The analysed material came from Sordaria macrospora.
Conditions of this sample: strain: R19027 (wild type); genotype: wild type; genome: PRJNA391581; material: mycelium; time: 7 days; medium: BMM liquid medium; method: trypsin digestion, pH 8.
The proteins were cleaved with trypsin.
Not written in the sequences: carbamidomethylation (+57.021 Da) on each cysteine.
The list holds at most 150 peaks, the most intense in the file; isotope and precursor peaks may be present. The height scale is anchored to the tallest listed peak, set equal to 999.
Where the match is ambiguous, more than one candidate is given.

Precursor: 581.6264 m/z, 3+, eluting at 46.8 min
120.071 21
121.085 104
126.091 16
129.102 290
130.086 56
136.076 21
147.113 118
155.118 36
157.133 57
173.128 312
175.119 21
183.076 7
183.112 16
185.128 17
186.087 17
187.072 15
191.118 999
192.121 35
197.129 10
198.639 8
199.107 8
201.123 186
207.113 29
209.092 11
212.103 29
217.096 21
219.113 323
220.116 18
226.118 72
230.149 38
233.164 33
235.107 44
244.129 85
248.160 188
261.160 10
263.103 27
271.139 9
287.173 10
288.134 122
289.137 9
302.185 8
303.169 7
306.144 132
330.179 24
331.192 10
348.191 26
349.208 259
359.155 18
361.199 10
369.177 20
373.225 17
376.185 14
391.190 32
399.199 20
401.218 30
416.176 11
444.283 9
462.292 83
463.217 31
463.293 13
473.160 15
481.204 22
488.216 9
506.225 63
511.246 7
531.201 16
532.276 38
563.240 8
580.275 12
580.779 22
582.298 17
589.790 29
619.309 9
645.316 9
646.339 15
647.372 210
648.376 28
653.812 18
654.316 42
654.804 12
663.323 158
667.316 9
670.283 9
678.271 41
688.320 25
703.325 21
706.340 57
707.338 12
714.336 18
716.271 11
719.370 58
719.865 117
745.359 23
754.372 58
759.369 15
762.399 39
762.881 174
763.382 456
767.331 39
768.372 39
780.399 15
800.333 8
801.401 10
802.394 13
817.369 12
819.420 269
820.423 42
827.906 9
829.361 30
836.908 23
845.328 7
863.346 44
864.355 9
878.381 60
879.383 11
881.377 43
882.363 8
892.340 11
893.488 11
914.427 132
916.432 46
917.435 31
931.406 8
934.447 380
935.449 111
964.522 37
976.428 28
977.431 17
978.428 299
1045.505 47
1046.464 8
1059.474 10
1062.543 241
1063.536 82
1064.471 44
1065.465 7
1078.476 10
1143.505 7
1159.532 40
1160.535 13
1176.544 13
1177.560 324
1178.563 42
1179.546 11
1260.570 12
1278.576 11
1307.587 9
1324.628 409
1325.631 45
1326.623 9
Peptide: AFSLFDKDGDGQITTK - confident
Formula: C77H119N19O27 | Bonds covered: 13 of 15 | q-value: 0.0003 | Precursor neutral mass: 1741.857 Da | Order taken from the database: A1-F2, G11-Q12
Peak annotations:
147.113 → y1
248.160 → y2
349.208 → y3
462.292 → y4
647.372 → y6
762.399 → y7
819.420 → y8
934.447 → y9
1062.543 → y10
1177.560 → y11
1324.628 → y12
719.370 → y13^2+
762.881 → y14^2+
219.113 → b2
306.144 → b3
129.102 → y1-18
130.086 → y1-17
230.149 → y2-18
444.283 → y4-18
802.394 → y8-17
916.432 → y9-18
653.812 → y12-18^2+
654.316 → y12-17^2+
754.372 → y14-17^2+
827.906 → y15-17^2+
288.134 → b3-18
401.218 → b4-18
1078.476 → b10-18
191.118 → a2
173.128 → int(SL-28)
183.112 → int(SL-18)
186.087 → int(GQ)
201.123 → int(SL)
207.113 → int(FS-28)
217.096 → int(FS-18)
233.164 → int(LF-28)
235.107 → int(FS)
244.129 → int(DK)
261.160 → int(LF)
263.103 → int(FD)
330.179 → int(FSL-18)
348.191 → int(FSL)
359.155 → int(DKD)
376.185 → int(LFD)
416.176 → int(DKDG)
463.217 → int(SLFD)
506.225 → int(FDKD)
192.121 → a2 13C
220.116 → b2 13C
289.137 → b3-18 13C
463.293 → y4 13C
648.376 → y6 13C
820.423 → y8 13C
917.435 → y9-18 13C
935.449 → y9 13C
1178.563 → y11 13C
1325.631 → y12 13C